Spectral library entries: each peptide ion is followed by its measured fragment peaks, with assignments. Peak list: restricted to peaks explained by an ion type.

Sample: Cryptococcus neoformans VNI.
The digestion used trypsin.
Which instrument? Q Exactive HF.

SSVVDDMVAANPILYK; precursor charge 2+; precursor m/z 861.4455
1. 889.51	19 y8
2. 818.48	20 y7
3. 633.39	29 y5
4. 603.26	18 b6
5. 423.26	24 y3
6. 373.21	26 b4
7. 330.13	15 int. VDD
8. 310.18	37 y2
9. 274.14	89 b3
10. 256.13	85 b3-H2O
11. 147.11	43 y1
12. 136.08	13 imm. Y
13. 130.09	9 y1-NH3
14. 129.10	27 y1-H2O
15. 86.10	55 imm. L/I
16. 72.08	100 imm. V
17. 70.07	19 imm. P
How sure: 99%

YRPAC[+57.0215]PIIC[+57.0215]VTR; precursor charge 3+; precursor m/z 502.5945
1. 648.35	72 y5
2. 648.29	51 b5
3. 535.26	54 y4
4. 488.26	13 b4
5. 429.75	13 y7++
6. 429.72	7 b7++
7. 375.23	12 y3
8. 373.17	18 b6++
9. 329.13	5 int. PAC[+57.0215]
10. 324.68	7 y5++
11. 324.65	21 b5++
12. 320.17	8 b2
13. 303.14	5 b2-NH3
14. 276.17	6 y2
15. 268.14	5 y4++
16. 211.14	14 int. PI
17. 201.12	25 int. VT
18. 183.15	69 int. PI-CO
19. 175.12	8 y1
20. 136.08	8 imm. Y
21. 133.04	13 imm. C(cam)
22. 86.10	99 imm. L/I
23. 72.08	65 imm. V
24. 70.07	100 imm. P
How sure: 99%

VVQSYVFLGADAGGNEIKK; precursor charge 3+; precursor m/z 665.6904
1. 834.93	3 y16++
2. 791.92	3 y15++ M+1
3. 791.42	2 y15++
4. 745.42	3 y7
5. 710.38	4 y14++ M+1
6. 709.88	3 y14++
7. 660.85	4 y13++ M+1
8. 660.35	4 y13++
9. 586.82	4 y12++
10. 530.27	4 y11++
11. 478.23	3 int. VQSY
12. 414.23	3 b4
13. 379.16	3 int. QSY
14. 350.17	6 int. SYV
15. 327.20	11 b3
16. 275.21	4 y2
17. 263.14	2 int. YV
18. 261.16	3 int. FL
19. 251.10	3 int. SY
20. 247.14	3 int. VF
21. 244.09	3 int. NE
22. 242.19	2 int. IK
23. 242.15	2 int. LGA
24. 235.14	2 int. YV-CO
25. 228.13	7 int. VQ
26. 216.10	6 int. QS
27. 199.14	55 b2
28. 198.09	3 int. QS-H2O
29. 186.09	2 int. AGG
30. 171.15	100 a2
31. 147.11	8 y1
32. 136.08	9 imm. Y
33. 130.09	2 y1-NH3
34. 129.10	15 y1-H2O
35. 120.08	12 imm. F
36. 101.07	25 imm. Q
37. 86.10	29 imm. L/I
38. 84.04	7 imm. E-H2O
39. 72.08	74 imm. V
How sure: 99%